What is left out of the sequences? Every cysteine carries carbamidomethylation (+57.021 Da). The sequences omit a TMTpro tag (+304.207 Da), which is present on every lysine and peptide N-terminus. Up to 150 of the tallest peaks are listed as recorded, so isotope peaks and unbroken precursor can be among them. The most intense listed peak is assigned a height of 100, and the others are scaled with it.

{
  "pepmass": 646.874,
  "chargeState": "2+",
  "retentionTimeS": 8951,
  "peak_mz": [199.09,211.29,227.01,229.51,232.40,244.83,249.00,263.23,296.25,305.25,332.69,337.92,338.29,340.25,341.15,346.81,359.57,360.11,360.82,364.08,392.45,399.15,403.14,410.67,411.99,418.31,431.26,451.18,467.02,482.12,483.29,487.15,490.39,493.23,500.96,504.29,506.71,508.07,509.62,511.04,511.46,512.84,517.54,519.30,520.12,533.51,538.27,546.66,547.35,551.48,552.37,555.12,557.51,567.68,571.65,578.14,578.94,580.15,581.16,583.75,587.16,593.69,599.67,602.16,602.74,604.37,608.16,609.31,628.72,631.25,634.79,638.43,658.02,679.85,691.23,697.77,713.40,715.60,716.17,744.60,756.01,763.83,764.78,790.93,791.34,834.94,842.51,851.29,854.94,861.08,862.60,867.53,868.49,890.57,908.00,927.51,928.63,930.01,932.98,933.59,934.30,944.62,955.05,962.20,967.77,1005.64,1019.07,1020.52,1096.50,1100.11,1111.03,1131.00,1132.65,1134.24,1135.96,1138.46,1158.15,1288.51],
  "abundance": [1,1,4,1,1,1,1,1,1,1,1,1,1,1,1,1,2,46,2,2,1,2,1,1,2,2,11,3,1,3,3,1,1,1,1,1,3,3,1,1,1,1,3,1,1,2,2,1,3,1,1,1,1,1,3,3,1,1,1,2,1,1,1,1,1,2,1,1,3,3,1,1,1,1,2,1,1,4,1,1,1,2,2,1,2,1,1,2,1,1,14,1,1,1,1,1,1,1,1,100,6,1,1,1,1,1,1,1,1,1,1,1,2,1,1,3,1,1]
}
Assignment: ILALFAPED
Estimated confidence: near certain
Alternative assignments: none
Calculated monoisotopic mass: 1291.7348 Da
Bonds covered: 3 of 8
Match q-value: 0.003
Organism: Mus musculus
Neutral mass: 1291.733 Da
Specificity: one end was not made by the enzyme
Stretches of unproven order: I1-L4, P7-D9
Fragment matches: y3 = 360.11; y4 = 431.26; y5 = 578.14; b4 = 715.60; b5 = 862.60; b6 = 933.59

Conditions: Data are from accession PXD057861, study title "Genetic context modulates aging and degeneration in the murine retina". organism=Mus musculus. Digestion was done with trypsin. Mass spectrometer Orbitrap Eclipse, fragmentation CID. The fragment scans are low resolution (about ±0.5 m/z).